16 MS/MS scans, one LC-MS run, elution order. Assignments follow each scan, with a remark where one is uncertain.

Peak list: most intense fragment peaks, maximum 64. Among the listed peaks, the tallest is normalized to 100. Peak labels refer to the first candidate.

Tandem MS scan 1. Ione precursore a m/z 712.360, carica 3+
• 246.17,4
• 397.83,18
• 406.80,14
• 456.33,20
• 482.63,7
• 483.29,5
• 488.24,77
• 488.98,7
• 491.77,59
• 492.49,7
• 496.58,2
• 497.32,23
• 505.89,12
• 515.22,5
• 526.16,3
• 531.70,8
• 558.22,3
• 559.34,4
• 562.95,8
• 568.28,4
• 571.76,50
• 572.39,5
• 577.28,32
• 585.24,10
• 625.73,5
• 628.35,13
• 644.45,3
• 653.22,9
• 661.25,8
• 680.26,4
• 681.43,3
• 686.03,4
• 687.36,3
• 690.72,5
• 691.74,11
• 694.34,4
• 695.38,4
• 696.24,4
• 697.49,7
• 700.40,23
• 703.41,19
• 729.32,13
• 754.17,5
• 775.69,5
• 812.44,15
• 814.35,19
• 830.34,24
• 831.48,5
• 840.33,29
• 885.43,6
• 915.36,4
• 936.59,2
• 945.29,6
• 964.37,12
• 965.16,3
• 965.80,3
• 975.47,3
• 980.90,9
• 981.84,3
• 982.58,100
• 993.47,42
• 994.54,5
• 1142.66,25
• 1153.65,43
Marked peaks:
246.17,y2 +AR
456.33,y4 +PI
585.24,y5 +E
700.40,y6 +N(deam)
814.35,y7 +N
885.43,y8 +A
982.58,y9 +P
491.77,y9^2
1142.66,y10 +C(cam)
571.76,y10^2
653.22,y11^2 +Y
515.22,b3 +(tmt)-GEV
628.35,b4 +I
729.32,b5 +T
830.34,b6 +T
993.47,b7 +Y
1153.65,b8 +C(cam)
577.28,b8^2
840.33,b13^2
980.90,b16^2 +PIA
964.37,y9-H2O
562.95,y10-H2O^2
812.44,b6-H2O
975.47,b7-H2O
497.32,b3-H2O or b7^2
994.54,b7 13C
Suggested sequence: (tmt)-GEVITTYC(cam)PANN(deam)EPIAR, 90%; alternatively (tmt)-GEVITTYC(cam)PAN(deam)NEPIAR, 10%
Localization is not certain.
Calculated mass: 2134.0568 Da
Protein match: Alpha-aminoadipic semialdehyde dehydrogenase (Aldh7a1, Q9DBF1)
Measured neutral mass: 2134.058 Da

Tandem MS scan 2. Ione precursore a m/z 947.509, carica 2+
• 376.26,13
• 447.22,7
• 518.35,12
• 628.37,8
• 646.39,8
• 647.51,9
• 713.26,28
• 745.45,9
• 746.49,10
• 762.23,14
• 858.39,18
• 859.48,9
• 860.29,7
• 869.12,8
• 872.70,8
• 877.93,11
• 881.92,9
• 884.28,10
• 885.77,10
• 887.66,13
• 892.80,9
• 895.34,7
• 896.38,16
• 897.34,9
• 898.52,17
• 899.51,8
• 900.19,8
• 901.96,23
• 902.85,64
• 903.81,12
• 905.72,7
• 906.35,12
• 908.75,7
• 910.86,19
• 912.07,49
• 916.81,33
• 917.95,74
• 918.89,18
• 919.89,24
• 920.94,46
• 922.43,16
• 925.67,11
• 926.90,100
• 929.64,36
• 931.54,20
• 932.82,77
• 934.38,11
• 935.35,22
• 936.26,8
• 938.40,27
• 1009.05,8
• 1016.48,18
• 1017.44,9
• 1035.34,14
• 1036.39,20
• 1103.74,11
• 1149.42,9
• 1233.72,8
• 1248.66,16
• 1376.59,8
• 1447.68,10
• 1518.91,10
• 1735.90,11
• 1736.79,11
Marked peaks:
376.26,y1 +K(tmt)
447.22,y2 +A
518.35,y3 +A
646.39,y4 +Q
745.45,y5 +V
858.39,y6 +I
1233.72,y9 +MED
1035.34,b7
628.37,y4-H2O
859.48,y6 13C
Suggested sequence: (tmt)-EEATMEDIVQAAK(tmt) as its M+1 isotope, 80%; alternatively other, 20%
Measured neutral mass: 1893.003 Da (M+1 peak)

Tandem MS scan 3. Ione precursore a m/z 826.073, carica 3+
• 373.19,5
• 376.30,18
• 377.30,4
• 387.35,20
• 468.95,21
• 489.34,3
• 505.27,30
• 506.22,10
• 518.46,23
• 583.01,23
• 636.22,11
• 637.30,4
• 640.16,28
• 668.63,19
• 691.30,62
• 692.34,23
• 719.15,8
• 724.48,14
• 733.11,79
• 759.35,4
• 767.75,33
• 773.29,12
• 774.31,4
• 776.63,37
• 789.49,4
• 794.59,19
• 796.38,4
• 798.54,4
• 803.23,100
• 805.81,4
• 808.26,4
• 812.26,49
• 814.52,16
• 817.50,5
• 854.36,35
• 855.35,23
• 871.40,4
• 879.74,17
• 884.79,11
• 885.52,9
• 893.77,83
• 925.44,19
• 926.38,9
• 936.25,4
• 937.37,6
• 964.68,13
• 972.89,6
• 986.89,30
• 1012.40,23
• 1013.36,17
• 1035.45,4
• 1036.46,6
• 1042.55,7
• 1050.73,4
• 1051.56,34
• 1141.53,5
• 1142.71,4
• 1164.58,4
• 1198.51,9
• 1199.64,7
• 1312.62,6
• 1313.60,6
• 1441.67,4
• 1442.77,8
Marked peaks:
376.30,y1 +K(tmt)
505.27,y2 +E
691.30,y3 +W
854.36,y4 +Y
925.44,y5 +A
1012.40,y6 +S
1312.62,y9 +N(deam)GQ
1441.67,y10 +E
489.34,b2 +(tmt)-C(cam)V
636.22,b3 +F
773.29,b4 +H
387.35,b4^2
936.25,b5 +Y
468.95,b5^2
1035.45,b6 +V
518.46,b6^2
1164.58,b7 +E
583.01,b7^2
640.16,b8^2 +N(deam)
668.63,b9^2 +G
733.11,b10^2 +Q
776.63,b11^2 +S
812.26,b12^2 +A
893.77,b13^2 +Y
986.89,b14^2 +W
767.75,b11-H2O^2 or b11-NH3^2
884.79,b13-NH3^2 or b13-H2O^2
377.30,y1 13C
506.22,y2 13C
637.30,b3 13C
692.34,y3 13C
774.31,b4 13C
855.35,y4 13C
926.38,y5 13C
1013.36,y6 13C
1313.60,y9 13C
Suggested sequence: (tmt)-C(cam)VFHYVEN(deam)GQSAYWEK(tmt), 50%; alternatively (tmt)-C(cam)VFHYVENGQ(deam)SAYWEK(tmt), 50%
Localization is not certain.
Protein match: Complement factor H-related protein C (Cfhr4, Q0KHD3)
Measured neutral mass: 2475.197 Da

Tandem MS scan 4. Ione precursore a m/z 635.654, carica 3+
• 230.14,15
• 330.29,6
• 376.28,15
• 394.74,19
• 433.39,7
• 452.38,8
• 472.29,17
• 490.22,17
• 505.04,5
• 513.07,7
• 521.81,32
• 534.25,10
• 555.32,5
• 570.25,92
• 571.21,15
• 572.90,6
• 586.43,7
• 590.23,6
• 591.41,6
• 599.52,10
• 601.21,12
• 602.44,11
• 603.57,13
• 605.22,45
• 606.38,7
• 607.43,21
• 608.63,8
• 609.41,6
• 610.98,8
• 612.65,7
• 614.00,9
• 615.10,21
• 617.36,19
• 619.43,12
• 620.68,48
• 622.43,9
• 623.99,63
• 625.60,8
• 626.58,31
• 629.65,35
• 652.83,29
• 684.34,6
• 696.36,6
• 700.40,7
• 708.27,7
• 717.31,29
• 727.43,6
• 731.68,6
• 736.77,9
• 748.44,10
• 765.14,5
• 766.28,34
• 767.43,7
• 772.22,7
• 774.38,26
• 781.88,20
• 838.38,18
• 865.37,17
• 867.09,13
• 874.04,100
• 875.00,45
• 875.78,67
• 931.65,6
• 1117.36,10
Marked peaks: nothing assigned
Suggested sequence: not identified
Measured neutral mass: 1903.940 Da

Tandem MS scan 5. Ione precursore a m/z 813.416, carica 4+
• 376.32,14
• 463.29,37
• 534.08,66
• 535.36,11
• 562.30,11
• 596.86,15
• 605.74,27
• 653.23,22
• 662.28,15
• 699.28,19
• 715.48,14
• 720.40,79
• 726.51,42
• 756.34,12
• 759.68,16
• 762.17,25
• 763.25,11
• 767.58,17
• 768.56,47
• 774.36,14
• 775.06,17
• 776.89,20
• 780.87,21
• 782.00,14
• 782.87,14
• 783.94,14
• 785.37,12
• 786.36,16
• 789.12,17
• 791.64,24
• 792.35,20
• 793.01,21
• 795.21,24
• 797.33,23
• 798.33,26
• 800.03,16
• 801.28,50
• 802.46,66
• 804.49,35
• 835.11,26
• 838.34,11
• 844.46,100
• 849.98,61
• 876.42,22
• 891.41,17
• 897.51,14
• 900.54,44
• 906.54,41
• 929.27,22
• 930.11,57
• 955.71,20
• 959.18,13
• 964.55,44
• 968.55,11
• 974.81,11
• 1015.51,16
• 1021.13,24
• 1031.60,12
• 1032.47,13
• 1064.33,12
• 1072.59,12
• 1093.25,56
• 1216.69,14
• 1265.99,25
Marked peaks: nothing assigned
Suggested sequence: unknown
Measured neutral mass: 3249.635 Da

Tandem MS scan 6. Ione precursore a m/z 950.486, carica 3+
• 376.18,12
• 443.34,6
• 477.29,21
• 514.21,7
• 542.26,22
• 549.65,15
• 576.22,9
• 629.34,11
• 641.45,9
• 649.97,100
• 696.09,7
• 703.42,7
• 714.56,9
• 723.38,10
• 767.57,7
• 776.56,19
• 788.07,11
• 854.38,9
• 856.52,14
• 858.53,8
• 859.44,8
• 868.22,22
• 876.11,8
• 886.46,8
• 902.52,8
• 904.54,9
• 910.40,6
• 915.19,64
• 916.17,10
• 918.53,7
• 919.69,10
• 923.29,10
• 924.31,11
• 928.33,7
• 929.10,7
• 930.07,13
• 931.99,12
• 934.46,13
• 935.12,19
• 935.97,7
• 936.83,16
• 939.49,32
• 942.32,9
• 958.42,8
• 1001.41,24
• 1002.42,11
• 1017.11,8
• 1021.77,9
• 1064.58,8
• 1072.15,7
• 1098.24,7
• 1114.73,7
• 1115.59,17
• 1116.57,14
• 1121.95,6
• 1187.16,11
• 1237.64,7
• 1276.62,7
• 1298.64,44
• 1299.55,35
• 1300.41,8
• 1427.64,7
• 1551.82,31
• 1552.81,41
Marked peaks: nothing assigned
Suggested sequence: unassigned
Measured neutral mass: 2848.436 Da

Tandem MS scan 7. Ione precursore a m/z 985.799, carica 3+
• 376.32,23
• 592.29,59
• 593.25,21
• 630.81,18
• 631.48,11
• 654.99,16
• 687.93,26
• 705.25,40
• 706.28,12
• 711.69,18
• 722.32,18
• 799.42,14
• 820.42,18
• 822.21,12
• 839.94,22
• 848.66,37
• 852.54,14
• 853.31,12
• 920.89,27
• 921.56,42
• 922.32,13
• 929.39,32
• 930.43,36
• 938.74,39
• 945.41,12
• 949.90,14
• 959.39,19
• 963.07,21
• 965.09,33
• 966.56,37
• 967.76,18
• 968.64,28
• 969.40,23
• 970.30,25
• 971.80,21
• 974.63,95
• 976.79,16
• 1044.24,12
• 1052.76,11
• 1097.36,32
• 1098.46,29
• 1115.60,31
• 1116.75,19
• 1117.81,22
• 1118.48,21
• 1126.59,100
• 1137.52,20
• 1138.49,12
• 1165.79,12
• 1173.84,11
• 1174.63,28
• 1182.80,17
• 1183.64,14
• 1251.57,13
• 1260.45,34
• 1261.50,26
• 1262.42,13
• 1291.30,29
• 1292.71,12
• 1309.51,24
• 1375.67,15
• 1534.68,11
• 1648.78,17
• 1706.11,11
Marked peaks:
376.32,y1 +K(tmt)
705.25,y4 +ISE
852.54,y5 +F
966.56,y6 +N
1137.52,y8 +GN
1251.57,y9 +N
654.99,y10^2 +G
711.69,y11^2 +L
848.66,y14^2 +GGC(cam)
930.43,y15^2 +Y
1118.48,y18^2 +TFQ
822.21,b5
1097.36,b7 +FQ
1260.45,b8 +Y
687.93,b10^2 +GG
1534.68,b11 +C(cam)
938.74,b15^2
1052.76,b17^2 +NN
592.29,y3 or b3
1182.80,y19^2 or b19^2
706.28,y4 13C
1138.49,y8 13C
1261.50,b8 13C
Suggested sequence: (tmt)-MAC(cam)ETFQYGGC(cam)LGNGNNFISEK(tmt), 99%
Calculated mass: 2954.3767 Da
Protein match: Protein AMBP (Ambp, Q07456)
Measured neutral mass: 2954.375 Da

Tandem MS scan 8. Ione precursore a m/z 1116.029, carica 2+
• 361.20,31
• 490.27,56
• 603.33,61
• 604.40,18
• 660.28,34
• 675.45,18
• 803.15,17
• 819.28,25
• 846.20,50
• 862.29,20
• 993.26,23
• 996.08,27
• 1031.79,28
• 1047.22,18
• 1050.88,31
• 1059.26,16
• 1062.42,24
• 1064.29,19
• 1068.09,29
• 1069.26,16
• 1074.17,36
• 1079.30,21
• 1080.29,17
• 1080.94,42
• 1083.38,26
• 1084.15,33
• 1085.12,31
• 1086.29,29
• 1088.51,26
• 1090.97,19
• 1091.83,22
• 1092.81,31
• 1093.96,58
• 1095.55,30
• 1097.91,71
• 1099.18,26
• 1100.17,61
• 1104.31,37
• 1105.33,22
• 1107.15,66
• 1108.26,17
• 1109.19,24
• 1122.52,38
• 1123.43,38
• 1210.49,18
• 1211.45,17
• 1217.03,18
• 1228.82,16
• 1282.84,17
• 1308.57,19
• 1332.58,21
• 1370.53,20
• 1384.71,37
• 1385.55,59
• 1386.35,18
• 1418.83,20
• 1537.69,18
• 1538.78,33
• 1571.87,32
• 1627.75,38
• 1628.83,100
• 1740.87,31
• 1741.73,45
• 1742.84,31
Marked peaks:
675.45,y6
1122.52,y10
1384.71,y12 +FD
1627.75,y14 +GW
1740.87,y15 +I
361.20,b1 +(tmt)-M
490.27,b2 +E
603.33,b3 +I
660.28,b4 +G
1741.73,b13
1537.69,b11-H2O
604.40,b3 13C
1742.84,b13 13C
Suggested sequence: (tmt)-MEIGWFDC(cam)TSVGELNSR as its M+1 isotope, 99%
Calculated mass: 2229.0397 Da
Protein match: Bile salt export pump (Abcb11, Q9QY30)
Measured neutral mass: 2230.043 Da (M+1 peak)

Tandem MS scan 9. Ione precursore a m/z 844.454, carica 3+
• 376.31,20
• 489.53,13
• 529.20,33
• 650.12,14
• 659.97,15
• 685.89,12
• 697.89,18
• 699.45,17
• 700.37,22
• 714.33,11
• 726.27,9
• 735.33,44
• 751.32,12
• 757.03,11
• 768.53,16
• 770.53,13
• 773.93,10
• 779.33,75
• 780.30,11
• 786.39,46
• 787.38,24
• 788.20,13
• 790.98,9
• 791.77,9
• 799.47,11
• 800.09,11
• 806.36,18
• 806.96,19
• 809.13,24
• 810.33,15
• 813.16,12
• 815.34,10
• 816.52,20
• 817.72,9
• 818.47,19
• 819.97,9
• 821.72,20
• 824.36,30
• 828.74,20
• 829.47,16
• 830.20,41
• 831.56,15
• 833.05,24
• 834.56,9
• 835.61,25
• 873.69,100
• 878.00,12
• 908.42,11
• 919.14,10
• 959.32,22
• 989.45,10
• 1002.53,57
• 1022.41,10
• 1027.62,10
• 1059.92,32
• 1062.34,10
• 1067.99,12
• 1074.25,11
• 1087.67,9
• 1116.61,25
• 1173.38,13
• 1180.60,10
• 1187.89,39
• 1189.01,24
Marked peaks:
376.31,y1 +K(tmt)
699.45,y4 +PLL
786.39,y5 +S
685.89,y11^2
735.33,y12^2 +V
799.47,y13^2 +Q
1059.92,y17^2
529.20,b3 +(tmt)-AID
1062.34,b7
873.69,b14^2
Suggested sequence: (tmt)-AIDIYEQVGTSAMDSPLLK(tmt) plus a sodium ion in place of a proton (+21.982 Da), site not determined, 90%
Protein match: Alpha-soluble NSF attachment protein (Napa, Q9DB05)
Measured neutral mass: 2530.340 Da

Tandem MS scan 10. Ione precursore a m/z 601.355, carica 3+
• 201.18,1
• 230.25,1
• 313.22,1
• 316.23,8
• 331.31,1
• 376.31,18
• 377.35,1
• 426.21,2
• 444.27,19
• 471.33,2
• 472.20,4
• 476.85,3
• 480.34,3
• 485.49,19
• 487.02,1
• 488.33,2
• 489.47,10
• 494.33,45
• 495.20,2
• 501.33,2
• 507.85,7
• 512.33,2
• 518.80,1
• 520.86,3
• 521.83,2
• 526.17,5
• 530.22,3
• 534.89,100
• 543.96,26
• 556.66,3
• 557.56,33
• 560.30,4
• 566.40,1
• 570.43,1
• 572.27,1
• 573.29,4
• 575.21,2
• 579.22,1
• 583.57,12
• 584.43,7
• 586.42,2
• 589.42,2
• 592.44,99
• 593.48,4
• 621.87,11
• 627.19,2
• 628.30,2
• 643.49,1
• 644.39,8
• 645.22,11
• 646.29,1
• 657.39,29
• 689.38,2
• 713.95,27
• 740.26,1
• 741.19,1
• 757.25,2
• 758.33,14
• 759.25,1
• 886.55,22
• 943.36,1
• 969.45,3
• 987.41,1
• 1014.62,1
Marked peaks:
376.31,y1 +K(tmt)
489.47,y2 +L
560.30,y3 +A
689.38,y4 +E
507.85,b7^2
557.56,b8^2 +V
621.87,b9^2 +E
657.39,b10^2 +A
713.95,b11^2 +L
471.33,y2-H2O
377.35,y1 13C
Suggested sequence: (tmt)-VEEAVWAVEALK(tmt), 90%
Calculated mass: 1801.0391 Da
Protein match: Betaine--homocysteine S-methyltransferase 1 (Bhmt, O35490)
Measured neutral mass: 1801.043 Da

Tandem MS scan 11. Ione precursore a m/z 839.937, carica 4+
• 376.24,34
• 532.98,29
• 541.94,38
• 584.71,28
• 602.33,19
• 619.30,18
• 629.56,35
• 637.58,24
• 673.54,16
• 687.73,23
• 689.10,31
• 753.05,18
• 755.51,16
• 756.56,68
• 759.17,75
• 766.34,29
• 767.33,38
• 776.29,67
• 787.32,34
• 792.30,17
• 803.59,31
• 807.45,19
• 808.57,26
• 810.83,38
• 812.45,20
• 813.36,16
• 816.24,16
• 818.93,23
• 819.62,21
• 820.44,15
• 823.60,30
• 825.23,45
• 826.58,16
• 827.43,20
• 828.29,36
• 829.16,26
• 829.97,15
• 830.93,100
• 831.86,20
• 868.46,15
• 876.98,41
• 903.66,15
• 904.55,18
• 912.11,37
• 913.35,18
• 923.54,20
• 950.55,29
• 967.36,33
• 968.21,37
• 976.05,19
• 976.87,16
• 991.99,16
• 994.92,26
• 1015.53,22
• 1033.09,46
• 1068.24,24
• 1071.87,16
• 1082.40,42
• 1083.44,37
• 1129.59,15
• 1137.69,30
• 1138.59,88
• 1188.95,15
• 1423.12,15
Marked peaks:
376.24,y1 +K(tmt)
828.29,y5
819.62,y12^2
584.71,y13^3 +L
912.11,y14^2 +A
976.05,y15^2 +Q
1137.69,y18^2 +PIL
619.30,b3 +(tmt)-QNF
766.34,b4 +F
1082.40,b7 +SQT
923.54,b14^2
991.99,b15^2 +H
1083.44,b7 13C
Suggested sequence: (tmt)-QNFFSQTPILQALQHVQASC(cam)DEAHK(tmt) as its M+1 isotope, 85%; alternatively other, 15%
Calculated mass: 3354.7185 Da
Protein match: Integrator complex subunit 3 (Ints3, Q7TPD0)
Measured neutral mass: 3355.719 Da (M+1 peak)

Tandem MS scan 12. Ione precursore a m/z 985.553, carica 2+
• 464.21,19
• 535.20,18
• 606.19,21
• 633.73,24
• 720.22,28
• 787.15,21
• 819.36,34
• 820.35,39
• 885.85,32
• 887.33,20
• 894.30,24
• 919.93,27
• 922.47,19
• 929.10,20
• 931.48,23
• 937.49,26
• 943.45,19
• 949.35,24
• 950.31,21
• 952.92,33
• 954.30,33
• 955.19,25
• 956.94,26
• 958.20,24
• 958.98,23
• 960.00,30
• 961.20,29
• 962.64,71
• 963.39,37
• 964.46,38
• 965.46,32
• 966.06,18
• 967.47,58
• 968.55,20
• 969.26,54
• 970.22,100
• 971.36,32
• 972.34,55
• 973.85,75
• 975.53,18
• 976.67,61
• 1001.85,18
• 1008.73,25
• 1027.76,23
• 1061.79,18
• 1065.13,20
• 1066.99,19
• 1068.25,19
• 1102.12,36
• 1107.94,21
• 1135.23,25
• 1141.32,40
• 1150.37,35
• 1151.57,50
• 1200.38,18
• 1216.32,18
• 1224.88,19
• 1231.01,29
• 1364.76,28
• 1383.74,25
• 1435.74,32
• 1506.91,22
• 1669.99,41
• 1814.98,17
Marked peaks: nothing assigned
Suggested sequence: none found
Measured neutral mass: 1969.091 Da

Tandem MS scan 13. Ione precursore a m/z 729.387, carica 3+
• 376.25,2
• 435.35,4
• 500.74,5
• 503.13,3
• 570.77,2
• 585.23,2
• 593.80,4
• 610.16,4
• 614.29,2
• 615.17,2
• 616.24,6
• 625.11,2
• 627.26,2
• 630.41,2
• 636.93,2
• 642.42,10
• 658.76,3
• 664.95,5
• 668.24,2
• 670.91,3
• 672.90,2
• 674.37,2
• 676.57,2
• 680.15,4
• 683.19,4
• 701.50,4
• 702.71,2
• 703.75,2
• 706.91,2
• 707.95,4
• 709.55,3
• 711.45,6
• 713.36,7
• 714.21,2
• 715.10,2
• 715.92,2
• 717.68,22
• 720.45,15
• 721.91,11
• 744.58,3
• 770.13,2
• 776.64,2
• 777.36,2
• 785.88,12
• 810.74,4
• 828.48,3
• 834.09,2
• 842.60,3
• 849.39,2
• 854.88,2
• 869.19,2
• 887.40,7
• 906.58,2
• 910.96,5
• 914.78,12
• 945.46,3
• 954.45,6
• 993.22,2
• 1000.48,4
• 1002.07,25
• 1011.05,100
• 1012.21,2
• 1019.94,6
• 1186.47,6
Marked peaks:
503.13,y4
616.24,y5 +L
1186.47,y11
593.80,y11^2
614.29,b4
701.50,b5 +S
887.40,b6 +W
1000.48,b7 +I
785.88,b13^2
842.60,b14^2 +L
910.96,b15^2 +H
954.45,b16^2 +S
1011.05,b17^2 +I
720.45,b12-H2O^2
1002.07,b17-H2O^2
Suggested sequence: (tmt)-GLTLSWIGDGNNILHSIM(ox), 99%
Calculated mass: 2185.1404 Da
Protein match: Ornithine transcarbamylase, mitochondrial (Otc, P11725)
Measured neutral mass: 2185.139 Da

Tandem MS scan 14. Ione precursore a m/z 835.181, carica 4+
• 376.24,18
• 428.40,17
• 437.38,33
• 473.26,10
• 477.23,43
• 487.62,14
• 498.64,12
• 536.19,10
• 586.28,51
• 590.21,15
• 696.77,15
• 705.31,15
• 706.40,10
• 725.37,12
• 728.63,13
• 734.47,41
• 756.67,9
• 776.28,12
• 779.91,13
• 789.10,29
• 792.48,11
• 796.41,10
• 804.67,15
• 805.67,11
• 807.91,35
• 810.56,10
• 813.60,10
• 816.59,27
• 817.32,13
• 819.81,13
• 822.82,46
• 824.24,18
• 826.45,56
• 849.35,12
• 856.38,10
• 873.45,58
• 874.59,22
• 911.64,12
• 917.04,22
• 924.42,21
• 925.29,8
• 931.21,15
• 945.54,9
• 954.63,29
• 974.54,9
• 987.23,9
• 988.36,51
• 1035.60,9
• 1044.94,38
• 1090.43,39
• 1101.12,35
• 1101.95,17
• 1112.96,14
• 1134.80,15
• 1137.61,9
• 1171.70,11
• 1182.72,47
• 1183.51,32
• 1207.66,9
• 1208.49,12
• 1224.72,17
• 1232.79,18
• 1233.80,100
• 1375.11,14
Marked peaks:
376.24,y1 +K(tmt)
477.23,y2 +T
590.21,y3 +L
705.31,y4 +D
776.28,y5 +A
873.45,y6 +P
437.38,y6^2
974.54,y7 +T
1137.61,y8 +Y
1090.43,y16^2
1207.66,y18^2 +FS
473.26,b2 +(tmt)-EN
586.28,b3 +I
796.41,b5 +PL
924.42,b6 +Q
849.35,b12^2
931.21,b13^2 +Y
1044.94,b15^2 +LN
1101.12,b16^2 +I
1182.72,b17^2 +Y
1375.11,b21^2
1035.60,b15-H2O^2
874.59,y6 13C
925.29,b6 13C
Suggested sequence: (tmt)-ENIPLQFSEDC(cam)LYLNIYTPADLTK(tmt) plus a sodium ion in place of a proton (+21.982 Da), site not determined, 90%
Protein match: Carboxylesterase 1D (Ces1d, Q8VCT4)
Measured neutral mass: 3336.695 Da

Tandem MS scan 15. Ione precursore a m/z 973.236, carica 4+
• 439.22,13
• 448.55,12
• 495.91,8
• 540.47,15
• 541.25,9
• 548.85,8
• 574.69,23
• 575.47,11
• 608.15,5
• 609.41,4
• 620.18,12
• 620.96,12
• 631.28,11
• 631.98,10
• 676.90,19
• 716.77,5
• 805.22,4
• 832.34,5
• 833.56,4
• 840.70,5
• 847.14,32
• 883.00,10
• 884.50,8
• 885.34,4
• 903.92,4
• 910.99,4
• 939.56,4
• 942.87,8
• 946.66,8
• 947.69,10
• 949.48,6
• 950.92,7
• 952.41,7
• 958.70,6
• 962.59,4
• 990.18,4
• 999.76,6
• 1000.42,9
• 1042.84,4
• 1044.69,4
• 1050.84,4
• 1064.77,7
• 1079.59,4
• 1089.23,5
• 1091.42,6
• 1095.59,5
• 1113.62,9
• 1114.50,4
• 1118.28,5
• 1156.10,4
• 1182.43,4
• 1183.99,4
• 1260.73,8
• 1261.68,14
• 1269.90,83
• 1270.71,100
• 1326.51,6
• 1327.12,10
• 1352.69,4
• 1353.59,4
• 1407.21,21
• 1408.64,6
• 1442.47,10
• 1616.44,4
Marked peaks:
609.41,y5
950.92,y16^2
999.76,y17^2 +P
1269.90,y22^2
448.55,b7^2
540.47,b9^2 +LA
620.18,b10^2 +C(cam)
1352.69,b11 +L
676.90,b11^2
883.00,b15^2
1260.73,y22-H2O^2
1270.71,b23-H2O^2
946.66,y7 or b16^2
1353.59,b11 13C
Suggested sequence: (tmt)-GHALGETLAC(cam)LPSEVQPAPSLLSQEEWESLFSR, carrying a sodium ion in place of a proton (+21.982 Da) at an undetermined site, 40%; alternatively other, 60%
Measured neutral mass: 3888.915 Da

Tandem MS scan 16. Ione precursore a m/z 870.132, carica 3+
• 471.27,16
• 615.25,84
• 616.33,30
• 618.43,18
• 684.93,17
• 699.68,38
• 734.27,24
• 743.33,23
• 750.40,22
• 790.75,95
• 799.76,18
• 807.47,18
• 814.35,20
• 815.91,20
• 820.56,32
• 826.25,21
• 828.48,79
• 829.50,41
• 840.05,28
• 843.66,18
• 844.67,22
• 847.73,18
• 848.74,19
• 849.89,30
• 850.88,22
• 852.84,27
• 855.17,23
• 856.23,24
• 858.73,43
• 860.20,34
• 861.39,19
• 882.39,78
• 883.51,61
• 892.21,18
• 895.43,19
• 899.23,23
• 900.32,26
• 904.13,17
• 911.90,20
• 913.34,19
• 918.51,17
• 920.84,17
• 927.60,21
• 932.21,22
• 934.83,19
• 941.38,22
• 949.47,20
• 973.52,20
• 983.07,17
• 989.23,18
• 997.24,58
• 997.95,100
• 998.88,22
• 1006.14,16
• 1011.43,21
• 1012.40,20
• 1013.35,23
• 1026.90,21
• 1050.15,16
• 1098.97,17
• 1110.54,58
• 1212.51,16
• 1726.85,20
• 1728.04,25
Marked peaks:
615.25,y5
882.39,y8 +PGI
1011.43,y9 +E
471.27,b2 +(tmt)-LQ
618.43,b3 +F
828.48,b5 +PL
699.68,b10^2
743.33,b11^2 +S
799.76,b12^2 +L
1726.85,b13 +E
941.38,b15^2 +PG
997.95,b16^2 +I
1110.54,b18^2 +PQ
790.75,b12-H2O^2
855.17,b13-H2O^2
932.21,b15-H2O^2
616.33,y5 13C
829.50,b5 13C
1728.04,b13 13C
Suggested sequence: (tmt)-LQFPLPSAQWSLEPGIPQWAN, 90%
Calculated mass: 2607.3688 Da
Protein match: Galactokinase (Galk1, Q9R0N0)
Measured neutral mass: 2607.374 Da

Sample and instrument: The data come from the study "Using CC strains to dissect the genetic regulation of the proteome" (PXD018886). The sample is from Mus musculus. Liver proteomes from male and female mice of 58 Collaborative Cross inbred strains were profiled to study genetic and sex regulation of protein abundance and map protein QTLs. Samples were multiplexed in twelve TMT11plex sets with a pooled reference channel, each fractionated before LC-MS/MS. The sample: material: liver; strain: Collaborative Cross inbred strains (mixed); mixed: 10 Collaborative Cross mice of both sexes plus pooled reference channel. The sample was digested using trypsin. Fragmentation was carried out by CID, with Orbitrap Fusion Lumos as the instrument. Low-resolution MS/MS; allow 0.5 m/z on fragment masses.